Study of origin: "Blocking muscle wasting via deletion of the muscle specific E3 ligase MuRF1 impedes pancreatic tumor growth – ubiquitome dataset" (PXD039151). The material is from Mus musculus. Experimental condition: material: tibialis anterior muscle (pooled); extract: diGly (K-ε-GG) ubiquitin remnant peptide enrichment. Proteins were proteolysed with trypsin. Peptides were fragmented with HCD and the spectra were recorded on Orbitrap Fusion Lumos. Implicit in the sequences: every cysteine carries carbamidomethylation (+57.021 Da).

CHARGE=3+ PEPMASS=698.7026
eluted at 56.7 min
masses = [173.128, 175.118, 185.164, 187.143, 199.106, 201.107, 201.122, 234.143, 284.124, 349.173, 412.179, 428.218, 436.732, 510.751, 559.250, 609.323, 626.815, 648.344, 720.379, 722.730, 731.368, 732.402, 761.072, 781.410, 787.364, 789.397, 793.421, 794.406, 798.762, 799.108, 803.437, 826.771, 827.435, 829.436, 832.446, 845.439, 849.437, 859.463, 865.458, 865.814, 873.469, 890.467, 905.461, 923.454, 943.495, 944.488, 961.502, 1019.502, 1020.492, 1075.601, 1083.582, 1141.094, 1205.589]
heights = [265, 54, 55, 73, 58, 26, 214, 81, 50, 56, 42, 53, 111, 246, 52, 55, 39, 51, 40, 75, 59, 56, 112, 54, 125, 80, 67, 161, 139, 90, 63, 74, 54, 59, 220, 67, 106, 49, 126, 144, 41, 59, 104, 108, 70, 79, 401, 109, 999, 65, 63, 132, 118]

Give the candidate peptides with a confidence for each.
#1 YK[GG]VLNASAIPEGQFIDSK 99%

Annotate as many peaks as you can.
[(234.143, "y2"), (284.124, "int(PEG)"), (349.173, "y3"), (412.179, "int(PEGQ)"), (436.732, "b7-H2O++"), (510.751, "y9++"), (559.250, "int(PEGQF)"), (609.323, "y5"), (732.402, "b5"), (794.406, "y7"), (803.437, "b6"), (873.469, "b15++"), (890.467, "b7"), (923.454, "y8"), (943.495, "b8-H2O"), (944.488, "b8-NH3"), (961.502, "b8"), (1020.492, "y9")]

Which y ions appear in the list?
y2, y3, y5, y7, y8 and y9.